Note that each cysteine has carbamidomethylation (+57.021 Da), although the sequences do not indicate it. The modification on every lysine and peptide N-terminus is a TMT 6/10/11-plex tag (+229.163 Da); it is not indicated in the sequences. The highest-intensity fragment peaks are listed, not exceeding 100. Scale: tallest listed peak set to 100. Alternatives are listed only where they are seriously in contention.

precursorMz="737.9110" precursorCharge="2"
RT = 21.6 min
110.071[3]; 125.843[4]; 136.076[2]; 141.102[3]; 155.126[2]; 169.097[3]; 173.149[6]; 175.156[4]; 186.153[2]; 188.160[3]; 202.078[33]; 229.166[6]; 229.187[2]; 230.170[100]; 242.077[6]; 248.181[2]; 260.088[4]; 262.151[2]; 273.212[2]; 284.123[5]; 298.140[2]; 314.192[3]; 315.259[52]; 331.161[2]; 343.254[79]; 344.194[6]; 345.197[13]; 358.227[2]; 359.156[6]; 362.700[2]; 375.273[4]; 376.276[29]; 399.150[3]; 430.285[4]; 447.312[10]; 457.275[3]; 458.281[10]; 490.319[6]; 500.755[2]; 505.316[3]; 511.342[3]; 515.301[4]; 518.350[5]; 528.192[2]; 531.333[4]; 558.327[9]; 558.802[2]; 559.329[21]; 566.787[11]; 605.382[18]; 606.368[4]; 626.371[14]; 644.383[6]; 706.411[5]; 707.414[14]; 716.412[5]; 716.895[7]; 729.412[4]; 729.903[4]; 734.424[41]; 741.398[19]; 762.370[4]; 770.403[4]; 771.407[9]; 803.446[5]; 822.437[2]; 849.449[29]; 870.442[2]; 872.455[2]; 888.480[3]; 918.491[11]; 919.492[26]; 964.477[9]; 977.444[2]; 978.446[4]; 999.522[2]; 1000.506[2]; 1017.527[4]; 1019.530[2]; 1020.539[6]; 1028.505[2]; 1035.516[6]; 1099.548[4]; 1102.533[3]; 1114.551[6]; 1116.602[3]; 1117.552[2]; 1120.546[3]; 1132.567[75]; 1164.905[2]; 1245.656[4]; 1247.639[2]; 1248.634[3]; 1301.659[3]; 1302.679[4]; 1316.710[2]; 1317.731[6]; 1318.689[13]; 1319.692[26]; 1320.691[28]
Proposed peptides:
#1 IPADN(deam)ESAAK - firm
Mass error: -0.4 ppm | From protein: Dienelactone hydrolase family protein (EU348_07185, A0A411DKU0) | Observed mass: 1473.807 Da
Peak identities: whole tag = 230.17; b1 = 343.25; y9 = 1132.57; a1 = 315.26; y5 = 734.42; y1 = 376.28; y6 = 849.45; b5 = 741.40; y4 = 605.38; b4 = 626.37; y9++ = 566.79; y2 = 447.31; y7 = 964.48; y9-H2O = 1114.55; int. ESAA = 359.16; y8 = 1035.52; y5-H2O = 716.41; y3 = 518.35; int. PAD = 284.12; y2-NH3 = 430.29; b9 = 1099.55; int. PA = 169.10; int. PA-CO = 141.10; b3 = 511.34; int. PADN(deam) = 399.15; b6 = 870.44; int. PADN(deam)E = 528.19; b8 = 1028.51

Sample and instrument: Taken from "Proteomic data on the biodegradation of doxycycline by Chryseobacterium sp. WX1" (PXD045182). The sample material stems from Chryseobacterium sp. P567. Experimental condition: strain: WX1; material: cells; time: 24 h; medium: doxycycline degradation medium. The digest was prepared with trypsin. How were the spectra acquired? On Orbitrap Exploris 480, using HCD.